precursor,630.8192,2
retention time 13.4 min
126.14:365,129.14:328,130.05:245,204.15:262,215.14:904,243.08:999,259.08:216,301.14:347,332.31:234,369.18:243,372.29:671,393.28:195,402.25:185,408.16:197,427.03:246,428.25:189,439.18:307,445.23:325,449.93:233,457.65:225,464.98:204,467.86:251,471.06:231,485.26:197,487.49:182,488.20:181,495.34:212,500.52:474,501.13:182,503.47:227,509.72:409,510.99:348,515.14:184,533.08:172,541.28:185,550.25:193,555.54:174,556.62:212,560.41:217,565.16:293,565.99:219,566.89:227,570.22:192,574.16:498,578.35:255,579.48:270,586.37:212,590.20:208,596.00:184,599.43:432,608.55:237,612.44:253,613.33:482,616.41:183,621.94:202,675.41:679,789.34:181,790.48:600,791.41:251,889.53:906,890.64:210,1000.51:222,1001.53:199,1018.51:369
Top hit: LEEVDDDIKGK, firm, 99%
Elemental formula: C53H89N13O22 | Bond coverage: 8 of 10 | Protein match: Acetyl-CoA decarbonylase/synthase complex subunit beta (cdhC, F4C0K6) | Position in protein: 416-426
Ion assignments:
* 204.15 = y2
* 332.31 = y3
* 560.41 = y5
* 675.41 = y6
* 790.48 = y7
* 889.53 = y8
* 1018.51 = y9
* 509.72 = y9^2
* 574.16 = y10^2
* 243.08 = b2
* 372.29 = b3
* 586.37 = b5
* 129.14 = y1-H2O
* 1000.51 = y9-H2O
* 215.14 = a2
* 445.23 = y4 or y8^2
* 621.94 = precursor-H2O^2
* 791.41 = y7 iso1
* 890.64 = y8 iso1

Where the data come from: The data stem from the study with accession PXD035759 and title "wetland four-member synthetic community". Cell pellets lysed in SDS/DTT buffer at 60 °C, TCA/acetone precipitation, filter-aided sample preparation with Trypsin/LysC digestion; 2D-LC-MS/MS, label-free, on an Orbitrap instrument. Sample details: organism: Ruminiclostridium cellulolyticum + Desulfovibrio vulgaris + Methanospirillum hungatei + Methanosaeta concilii; strain: H10 + Hildenborough + JF-1 + GP6; material: cells (quad-culture cell pellet); medium: modified VM medium with 10 g/L cellulose. Protein digestion was performed with trypsin. Instrument: LTQ Orbitrap Elite (fragmentation by HCD). Fragments were measured at unit resolution, so match them within 0.5 m/z.